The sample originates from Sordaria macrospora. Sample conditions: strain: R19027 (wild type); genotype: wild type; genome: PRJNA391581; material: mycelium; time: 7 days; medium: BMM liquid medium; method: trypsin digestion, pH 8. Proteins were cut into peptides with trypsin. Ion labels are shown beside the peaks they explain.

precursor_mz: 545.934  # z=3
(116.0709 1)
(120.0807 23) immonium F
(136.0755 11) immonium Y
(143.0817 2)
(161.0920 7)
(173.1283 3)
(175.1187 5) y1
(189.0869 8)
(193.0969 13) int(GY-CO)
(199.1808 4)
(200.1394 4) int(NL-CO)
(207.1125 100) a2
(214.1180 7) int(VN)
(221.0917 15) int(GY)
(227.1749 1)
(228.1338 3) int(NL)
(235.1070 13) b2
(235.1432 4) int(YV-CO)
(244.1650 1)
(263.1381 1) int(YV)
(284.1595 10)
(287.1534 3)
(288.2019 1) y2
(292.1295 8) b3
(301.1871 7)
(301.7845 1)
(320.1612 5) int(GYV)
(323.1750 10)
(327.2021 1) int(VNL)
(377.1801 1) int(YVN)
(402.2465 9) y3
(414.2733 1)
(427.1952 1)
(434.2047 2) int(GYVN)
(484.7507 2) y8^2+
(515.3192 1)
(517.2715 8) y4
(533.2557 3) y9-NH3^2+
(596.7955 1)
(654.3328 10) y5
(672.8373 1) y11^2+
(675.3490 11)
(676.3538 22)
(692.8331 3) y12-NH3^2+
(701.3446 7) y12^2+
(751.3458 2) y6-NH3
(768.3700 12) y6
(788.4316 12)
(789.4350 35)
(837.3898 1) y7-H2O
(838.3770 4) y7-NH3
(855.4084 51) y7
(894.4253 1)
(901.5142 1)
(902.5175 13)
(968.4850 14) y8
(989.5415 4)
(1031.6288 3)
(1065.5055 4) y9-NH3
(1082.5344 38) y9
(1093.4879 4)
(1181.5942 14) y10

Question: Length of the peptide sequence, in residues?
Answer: Peptide length = 14 residues.

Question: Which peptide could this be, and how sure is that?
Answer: SFGYVNLSNHDNLR - secure
Looks chimeric with: TSIIC(cam)TIGPK [z=2] - b2 189.09, y2 244.17, y3 301.19, y4 414.27, y5 515.32, y6 675.35, y7 788.43, y8 901.51